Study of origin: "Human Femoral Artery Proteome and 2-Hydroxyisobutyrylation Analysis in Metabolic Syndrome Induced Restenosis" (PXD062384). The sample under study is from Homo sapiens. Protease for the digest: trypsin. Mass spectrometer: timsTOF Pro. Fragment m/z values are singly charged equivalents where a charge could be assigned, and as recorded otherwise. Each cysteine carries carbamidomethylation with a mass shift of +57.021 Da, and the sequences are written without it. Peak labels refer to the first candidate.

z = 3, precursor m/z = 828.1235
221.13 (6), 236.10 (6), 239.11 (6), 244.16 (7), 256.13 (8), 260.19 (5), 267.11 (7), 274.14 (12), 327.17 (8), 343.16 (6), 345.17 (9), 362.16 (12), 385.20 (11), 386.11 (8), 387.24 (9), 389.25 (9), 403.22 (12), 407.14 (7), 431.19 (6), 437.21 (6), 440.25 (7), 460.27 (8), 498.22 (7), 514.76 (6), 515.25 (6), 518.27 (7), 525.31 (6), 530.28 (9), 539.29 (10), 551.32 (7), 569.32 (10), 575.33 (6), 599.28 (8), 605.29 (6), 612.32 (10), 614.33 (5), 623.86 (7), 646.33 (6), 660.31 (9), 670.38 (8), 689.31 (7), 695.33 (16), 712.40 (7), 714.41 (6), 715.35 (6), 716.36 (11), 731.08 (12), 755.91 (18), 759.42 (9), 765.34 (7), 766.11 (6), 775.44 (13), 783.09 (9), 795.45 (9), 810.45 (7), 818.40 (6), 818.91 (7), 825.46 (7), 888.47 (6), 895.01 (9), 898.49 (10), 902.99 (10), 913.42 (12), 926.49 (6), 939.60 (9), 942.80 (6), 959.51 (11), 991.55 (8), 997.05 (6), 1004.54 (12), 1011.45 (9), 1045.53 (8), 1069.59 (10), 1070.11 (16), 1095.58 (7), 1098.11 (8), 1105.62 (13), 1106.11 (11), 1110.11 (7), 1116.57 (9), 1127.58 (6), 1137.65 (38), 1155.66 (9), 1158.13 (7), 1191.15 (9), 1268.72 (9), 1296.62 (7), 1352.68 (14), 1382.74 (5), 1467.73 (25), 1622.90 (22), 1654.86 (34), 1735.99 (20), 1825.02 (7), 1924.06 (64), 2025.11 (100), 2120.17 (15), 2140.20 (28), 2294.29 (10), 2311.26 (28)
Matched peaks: 256.13 -> b3-H2O, 274.14 -> b3, 327.17 -> b4-H2O, 345.17 -> b4, 440.25 -> b5-H2O, 569.32 -> y10(2+), 715.35 -> y6, 902.99 -> y16-H2O(2+), 1004.54 -> y18-NH3(2+), 1069.59 -> y19(2+), 1137.65 -> y10, 1155.66 -> y21(2+), 1191.15 -> y22(2+), 1622.90 -> y14, 1735.99 -> y15, 1924.06 -> y17, 2025.11 -> y18, 2120.17 -> y19-H2O
Rank 1: TATALTTSILDEKPVIIASCLHK
Chance of being right: 90%
Elemental formula: C109H188N28O35S; Calculated monoisotopic mass: 2481.3513 Da; Bonds covered: 10 of 22; From protein: ATP-binding cassette sub-family A member 6 (ABCA6, Q8N139); Protein positions: 1262-1284; Protein's organism: Homo sapiens; Stretches of unproven order: T7-S8, L10-K13, P14-I17, A18-K23